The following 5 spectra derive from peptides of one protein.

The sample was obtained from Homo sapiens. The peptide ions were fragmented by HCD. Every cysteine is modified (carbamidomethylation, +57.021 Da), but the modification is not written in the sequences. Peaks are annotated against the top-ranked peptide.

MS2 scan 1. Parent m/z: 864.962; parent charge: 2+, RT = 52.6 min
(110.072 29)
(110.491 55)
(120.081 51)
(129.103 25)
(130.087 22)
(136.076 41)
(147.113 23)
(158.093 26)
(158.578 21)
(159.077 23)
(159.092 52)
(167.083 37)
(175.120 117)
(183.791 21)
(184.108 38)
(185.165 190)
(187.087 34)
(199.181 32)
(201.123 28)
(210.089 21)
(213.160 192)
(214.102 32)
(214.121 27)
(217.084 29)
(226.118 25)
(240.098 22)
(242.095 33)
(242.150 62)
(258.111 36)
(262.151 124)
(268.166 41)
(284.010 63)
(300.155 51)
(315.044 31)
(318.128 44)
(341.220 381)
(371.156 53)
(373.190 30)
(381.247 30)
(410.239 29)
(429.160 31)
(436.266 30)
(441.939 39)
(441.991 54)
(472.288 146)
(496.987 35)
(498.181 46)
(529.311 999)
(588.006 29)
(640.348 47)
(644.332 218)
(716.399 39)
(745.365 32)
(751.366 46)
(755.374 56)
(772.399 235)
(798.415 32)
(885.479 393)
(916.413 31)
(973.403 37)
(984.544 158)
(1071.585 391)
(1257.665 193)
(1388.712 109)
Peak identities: 175.120 is y1 +R, 262.151 is y2 +S, 472.288 is y4 +PI, 529.311 is y5 +G, 644.332 is y6 +D, 772.399 is y7 +Q, 885.479 is y8 +L, 984.544 is y9 +V, 1071.585 is y10 +S, 1257.665 is y11 +W, 1388.712 is y12 +M, 213.160 is b2 +VL, 341.220 is b3 +Q, 745.365 is b6 +MWS, 158.093 is y1-NH3, 755.374 is y7-NH3, 185.165 is a2, 201.123 is int IS, 242.150 is int LQ, 268.166 is int GPI, 318.128 is int MW, 373.190 is int LQM, 159.092 is W immonium
Leading candidate: VLQMWSVLQDGPISR - 99%

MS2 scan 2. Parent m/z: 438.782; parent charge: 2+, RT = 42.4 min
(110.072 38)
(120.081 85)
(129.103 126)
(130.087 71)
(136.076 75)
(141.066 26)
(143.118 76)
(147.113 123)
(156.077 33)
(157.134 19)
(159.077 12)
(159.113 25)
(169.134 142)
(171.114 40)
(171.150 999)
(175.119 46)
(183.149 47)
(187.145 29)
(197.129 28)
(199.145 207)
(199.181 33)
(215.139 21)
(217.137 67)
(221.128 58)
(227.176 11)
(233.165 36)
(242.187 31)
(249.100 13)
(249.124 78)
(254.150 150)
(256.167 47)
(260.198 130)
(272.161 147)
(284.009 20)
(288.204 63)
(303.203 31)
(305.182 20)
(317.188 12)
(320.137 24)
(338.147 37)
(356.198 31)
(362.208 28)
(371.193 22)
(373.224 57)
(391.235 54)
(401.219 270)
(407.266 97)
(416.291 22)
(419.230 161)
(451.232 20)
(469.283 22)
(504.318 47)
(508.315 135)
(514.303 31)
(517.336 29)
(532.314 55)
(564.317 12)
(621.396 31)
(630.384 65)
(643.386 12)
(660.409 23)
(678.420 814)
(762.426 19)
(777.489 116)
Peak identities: 147.113 is y1 +K, 260.198 is y2 +I, 407.266 is y3 +F, 508.315 is y4 +T, 621.396 is y5 +I, 678.420 is y6 +G, 777.489 is y7 +V, 199.145 is b2 +VV, 256.167 is b3 +G, 129.103 is y1-H2O, 130.087 is y1-NH3, 242.187 is y2-H2O, 660.409 is y6-H2O, 171.150 is a2, 143.118 is int GI-CO, 171.114 is int GI, 187.145 is int IT-CO, 197.129 is int IT-H2O, 215.139 is int IT, 221.128 is int TF-CO, 249.124 is int TF, 254.150 is int GIT-H2O, 272.161 is int GIT, 362.208 is int ITF, 419.230 is int GITF, 120.081 is F immonium
Leading candidate: VVGITFIK - 99%

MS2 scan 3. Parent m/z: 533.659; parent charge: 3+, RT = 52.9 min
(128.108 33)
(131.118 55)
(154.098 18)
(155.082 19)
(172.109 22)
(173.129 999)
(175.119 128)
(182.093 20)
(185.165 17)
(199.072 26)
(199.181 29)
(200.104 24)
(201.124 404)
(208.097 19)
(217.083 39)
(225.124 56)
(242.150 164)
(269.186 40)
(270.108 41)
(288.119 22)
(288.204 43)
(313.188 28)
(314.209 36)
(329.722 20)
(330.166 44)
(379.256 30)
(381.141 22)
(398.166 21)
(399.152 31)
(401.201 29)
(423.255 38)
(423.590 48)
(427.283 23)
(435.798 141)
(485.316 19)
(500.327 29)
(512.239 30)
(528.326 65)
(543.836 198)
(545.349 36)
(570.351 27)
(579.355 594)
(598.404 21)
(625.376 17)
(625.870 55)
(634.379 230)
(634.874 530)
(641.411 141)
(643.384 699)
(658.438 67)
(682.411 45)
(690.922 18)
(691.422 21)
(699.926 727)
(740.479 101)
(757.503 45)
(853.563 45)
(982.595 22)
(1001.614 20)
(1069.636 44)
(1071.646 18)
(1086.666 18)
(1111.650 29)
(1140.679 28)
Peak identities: 175.119 is y1 +R, 288.204 is y2 +L, 545.349 is y4 +TR, 658.438 is y5 +L, 329.722 is y5++, 757.503 is y6 +V, 379.256 is y6++, 435.798 is y7++ +L, 1086.666 is y9 +SE, 543.836 is y9++, 579.355 is y10++ +A, 643.384 is y11++ +Q, 699.926 is y12++ +I, 201.124 is b2 +SL, 314.209 is b3 +I, 427.283 is y3-NH3, 528.326 is y4-NH3, 641.411 is y5-NH3, 740.479 is y6-NH3, 853.563 is y7-NH3, 1069.636 is y9-NH3, 1140.679 is y10-NH3, 570.351 is y10-H2O++, 634.379 is y11-H2O++, 634.874 is y11-NH3++, 690.922 is y12-H2O++, 173.129 is a2, 172.109 is int QA-CO, 199.072 is int SE-H2O, 200.104 is int QA, 217.083 is int SE, 242.150 is int IQ, 270.108 is int ASE-H2O, 288.119 is int ASE, 313.188 is int IQA, 330.166 is int SEL, 401.201 is int ASEL, 691.422 is y12-H2O++ isotope
Leading candidate: SLIQASELVLTRLR - 99%

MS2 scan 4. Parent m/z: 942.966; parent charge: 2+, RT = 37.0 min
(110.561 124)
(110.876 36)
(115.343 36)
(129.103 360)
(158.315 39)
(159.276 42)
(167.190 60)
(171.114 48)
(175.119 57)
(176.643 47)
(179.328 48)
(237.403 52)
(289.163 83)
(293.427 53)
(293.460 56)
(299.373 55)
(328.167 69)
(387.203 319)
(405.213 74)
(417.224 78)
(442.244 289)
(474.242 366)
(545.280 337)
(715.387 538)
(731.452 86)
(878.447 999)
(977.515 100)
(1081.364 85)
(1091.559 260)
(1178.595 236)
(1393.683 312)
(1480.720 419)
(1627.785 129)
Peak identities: 175.119 is y1 +R, 289.163 is y3 +GG, 417.224 is y5 +GA, 474.242 is y6 +G, 545.280 is y7 +A, 715.387 is y9 +GL, 878.447 is y10 +Y, 977.515 is y11 +V, 1091.559 is y12 +N, 1178.595 is y13 +S, 1393.683 is y15 +SQ, 1480.720 is y16 +S, 1627.785 is y17 +F, 171.114 is int GL, 405.213 is int YGLA
Leading candidate: TRFSSQSNVYGLAGGAGGR - 90%

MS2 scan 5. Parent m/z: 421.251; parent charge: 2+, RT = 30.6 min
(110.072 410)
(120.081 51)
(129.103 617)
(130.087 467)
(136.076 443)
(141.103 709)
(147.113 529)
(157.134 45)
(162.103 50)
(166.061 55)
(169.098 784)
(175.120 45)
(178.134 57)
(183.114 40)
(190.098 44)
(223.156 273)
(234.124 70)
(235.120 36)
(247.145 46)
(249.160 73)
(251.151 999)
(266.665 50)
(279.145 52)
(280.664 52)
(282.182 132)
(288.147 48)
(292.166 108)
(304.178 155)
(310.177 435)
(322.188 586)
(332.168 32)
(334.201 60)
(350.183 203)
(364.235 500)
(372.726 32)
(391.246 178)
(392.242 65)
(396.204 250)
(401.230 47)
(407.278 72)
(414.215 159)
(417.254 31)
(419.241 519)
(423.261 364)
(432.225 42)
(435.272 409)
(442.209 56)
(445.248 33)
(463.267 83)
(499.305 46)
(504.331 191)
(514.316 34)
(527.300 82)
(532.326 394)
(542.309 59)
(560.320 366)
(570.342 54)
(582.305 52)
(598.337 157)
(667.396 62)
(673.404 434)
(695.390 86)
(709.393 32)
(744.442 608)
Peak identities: 147.113 is y1 +K, 310.177 is y2 +Y, 423.261 is y3 +L, 560.320 is y4 +H, 280.664 is y4++, 673.404 is y5 +I, 744.442 is y6 +A, 372.726 is y6++, 169.098 is b2 +PA, 282.182 is b3 +I, 419.241 is b4 +H, 532.326 is b5 +L, 266.665 is b5++, 695.390 is b6 +Y, 129.103 is y1-H2O, 130.087 is y1-NH3, 292.166 is y2-H2O, 542.309 is y4-H2O, 401.230 is b4-H2O, 514.316 is b5-H2O, 141.103 is a2, 391.246 is a4, 504.331 is a5, 667.396 is a6, 223.156 is int IH-CO, 251.151 is int IH, 322.188 is int AIH, 364.235 is int IHL, 414.215 is int HLY, 435.272 is int AIHL, 527.300 is int IHLY, 110.072 is H immonium, 136.076 is Y immonium
Leading candidate: PAIHLYK - 99%

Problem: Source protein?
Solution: KICSTOR complex protein kaptin (KPTN, Q9Y664).

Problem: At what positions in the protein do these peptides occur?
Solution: TRFSSQSNVYGLAGGAGGR (20-38), VVGITFIK (96-103), PAIHLYK (168-174), VLQMWSVLQDGPISR (238-252), SLIQASELVLTRLR (396-409).

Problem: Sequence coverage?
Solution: Residues covered: 63; residues in the protein: 436; coverage: 14%.